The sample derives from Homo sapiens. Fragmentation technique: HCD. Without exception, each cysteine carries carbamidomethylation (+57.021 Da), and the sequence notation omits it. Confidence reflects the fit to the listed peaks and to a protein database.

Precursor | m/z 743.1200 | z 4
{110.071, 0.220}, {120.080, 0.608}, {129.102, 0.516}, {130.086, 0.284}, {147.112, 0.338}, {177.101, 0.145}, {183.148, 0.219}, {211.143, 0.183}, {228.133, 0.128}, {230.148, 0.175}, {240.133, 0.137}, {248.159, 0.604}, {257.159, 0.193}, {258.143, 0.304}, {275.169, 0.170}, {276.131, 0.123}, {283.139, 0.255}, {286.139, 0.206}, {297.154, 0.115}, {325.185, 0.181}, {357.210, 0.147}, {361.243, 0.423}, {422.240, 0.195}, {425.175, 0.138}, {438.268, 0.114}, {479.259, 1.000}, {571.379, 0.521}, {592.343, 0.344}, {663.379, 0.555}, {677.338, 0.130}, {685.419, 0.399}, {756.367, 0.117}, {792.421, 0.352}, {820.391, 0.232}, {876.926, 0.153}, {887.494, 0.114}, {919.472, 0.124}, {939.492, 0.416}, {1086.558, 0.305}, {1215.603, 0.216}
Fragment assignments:
147.112,y1 +K
275.169,y2 +Q
422.240,y3 +F
479.259,y4 +G
240.133,y4(2+)
592.343,y5 +I
663.379,y6 +A
792.421,y7 +E
939.492,y8 +F
1086.558,y9 +F
1215.603,y10 +E
820.391,y14(2+)
876.926,y15(2+) +L
129.102,y1-H2O
130.086,y1-NH3
257.159,y2-H2O
258.143,y2-NH3
228.133,internal IN
276.131,internal FQ
425.175,internal EGTH
110.071,imm. H
120.080,imm. F
Top candidate: (ac)-KVFQERINCLEGTHEFFEAIGFQK (confidence 99%)
Molecular formula: C135H201N35O39S
Precursor error: -1.1 ppm
Intensity explained: 62%
Backbone bonds with an ion: 12 of 23
Species: Homo sapiens
Observed mass: 2968.451 Da